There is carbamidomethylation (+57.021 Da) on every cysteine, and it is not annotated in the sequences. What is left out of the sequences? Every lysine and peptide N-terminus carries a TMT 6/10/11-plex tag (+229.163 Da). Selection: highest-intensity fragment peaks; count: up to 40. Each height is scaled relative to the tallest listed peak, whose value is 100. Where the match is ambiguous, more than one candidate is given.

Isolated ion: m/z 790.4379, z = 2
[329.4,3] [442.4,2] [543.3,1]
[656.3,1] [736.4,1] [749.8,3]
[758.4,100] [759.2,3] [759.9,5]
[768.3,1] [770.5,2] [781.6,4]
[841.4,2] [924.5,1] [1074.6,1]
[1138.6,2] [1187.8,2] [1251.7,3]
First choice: VITLNAGSM[Oxidation]TTAR (highly likely)
Elemental formula: C63[13C]4H119N18[15N]O22S
Monoisotopic mass: 1578.8602 Da
Bonds covered: 3 of 12
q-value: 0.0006
Stretches of unproven order: T3-N5, A6-R13
Peak identities: [(329.4, "b1"), (442.4, "b2"), (770.5, "b5"), (781.6, "precursor-H2O(2+)"), (1138.6, "y11"), (1251.7, "y12")]

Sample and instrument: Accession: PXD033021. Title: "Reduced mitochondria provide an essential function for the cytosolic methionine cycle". Source species: Paratrimastix pyriformis. Sample conditions: material: cells; tmt channels: differential centrifugation subcellular fractions (LOPIT). Proteolysis: trypsin. Instrument = Orbitrap Fusion; fragmentation = CID. MS2 resolution: low (0.5 m/z tolerance).